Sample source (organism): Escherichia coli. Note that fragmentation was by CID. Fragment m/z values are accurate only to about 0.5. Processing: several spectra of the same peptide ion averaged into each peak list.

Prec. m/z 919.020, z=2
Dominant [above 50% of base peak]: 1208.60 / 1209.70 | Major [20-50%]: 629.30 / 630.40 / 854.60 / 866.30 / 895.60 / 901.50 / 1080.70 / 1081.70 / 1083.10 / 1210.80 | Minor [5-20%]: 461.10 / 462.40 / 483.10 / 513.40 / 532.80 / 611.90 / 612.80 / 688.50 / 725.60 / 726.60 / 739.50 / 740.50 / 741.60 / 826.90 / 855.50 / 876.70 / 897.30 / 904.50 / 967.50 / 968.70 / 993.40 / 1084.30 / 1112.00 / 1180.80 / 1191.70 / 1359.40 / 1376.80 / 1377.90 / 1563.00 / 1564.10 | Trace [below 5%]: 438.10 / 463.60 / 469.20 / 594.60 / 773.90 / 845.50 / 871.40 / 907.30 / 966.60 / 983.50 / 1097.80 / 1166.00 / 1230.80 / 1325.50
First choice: RLNEVIELLQPAWQK
Probability correct: 0.99
Mods: none | Explained intensity: 47% | Source protein: Protein YihD (yihD, P0ADP9) | Protein's organism: Escherichia coli | Order not shown by the fragments: R1-E4, V5-I6, P11-A12, Q14-K15
Peak annotations: 461.10 y3 | 513.40 b4 | 629.30 y5 | 725.60 b6 | 739.50 y6-H2O | 854.60 b7 | 966.60 y8-NH3 | 967.50 b8 | 983.50 y8 | 1080.70 b9 | 1191.70 b10-NH3 | 1208.60 b10 | 1209.70 b10+i | 1376.80 b12 | 1377.90 b12+i | 1563.00 b13 | 1564.10 b13+i